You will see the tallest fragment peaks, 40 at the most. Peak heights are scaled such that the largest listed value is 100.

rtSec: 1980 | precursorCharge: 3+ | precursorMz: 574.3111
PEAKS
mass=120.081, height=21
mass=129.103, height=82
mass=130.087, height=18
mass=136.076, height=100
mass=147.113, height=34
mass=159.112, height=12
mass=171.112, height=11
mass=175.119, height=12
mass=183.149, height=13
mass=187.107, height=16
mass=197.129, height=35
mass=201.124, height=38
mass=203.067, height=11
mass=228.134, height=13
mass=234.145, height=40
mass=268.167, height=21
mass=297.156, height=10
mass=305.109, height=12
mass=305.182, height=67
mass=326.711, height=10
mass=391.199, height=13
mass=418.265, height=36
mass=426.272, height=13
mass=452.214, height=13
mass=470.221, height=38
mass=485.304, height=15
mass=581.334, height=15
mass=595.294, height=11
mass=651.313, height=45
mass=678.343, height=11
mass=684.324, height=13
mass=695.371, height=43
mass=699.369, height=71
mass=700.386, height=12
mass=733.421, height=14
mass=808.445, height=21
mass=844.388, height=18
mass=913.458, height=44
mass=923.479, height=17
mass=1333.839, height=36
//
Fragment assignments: 147.113 -> y1; 234.145 -> y2; 305.182 -> y3; 418.265 -> y4; 581.334 -> y5; 695.371 -> y6; 808.445 -> y7; 923.479 -> y8; 426.272 -> b4; 699.369 -> b7; 913.458 -> b9; 129.103 -> y1-H2O; 130.087 -> y1-NH3; 201.124 -> y4-NH3++; 678.343 -> y6-NH3; 171.112 -> int(VA); 197.129 -> int(PV); 203.067 -> int(SD); 228.134 -> int(LN); 268.167 -> int(PVA); 391.199 -> int(LNY); 470.221 -> int(PVASD); 136.076 -> imm. Y
Best hit: KTPVASDVDLNYIASK (prob. 99%)
Modified residues: none; Monoisotopic mass: 1719.9043 Da; Mass error: +4.2 ppm; Backbone bonds with an ion: 10 of 15; Organism: Sordaria macrospora

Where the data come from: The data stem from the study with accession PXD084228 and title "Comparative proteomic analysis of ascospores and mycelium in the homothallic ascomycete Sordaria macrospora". The sample under study is from Sordaria macrospora. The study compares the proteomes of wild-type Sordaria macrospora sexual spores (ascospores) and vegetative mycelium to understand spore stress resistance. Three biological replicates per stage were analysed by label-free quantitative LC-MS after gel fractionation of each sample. Conditions of this sample: genotype: wild type; medium: SWG medium. The sample was digested using trypsin. Data were collected with HCD fragmentation on Q Exactive HF.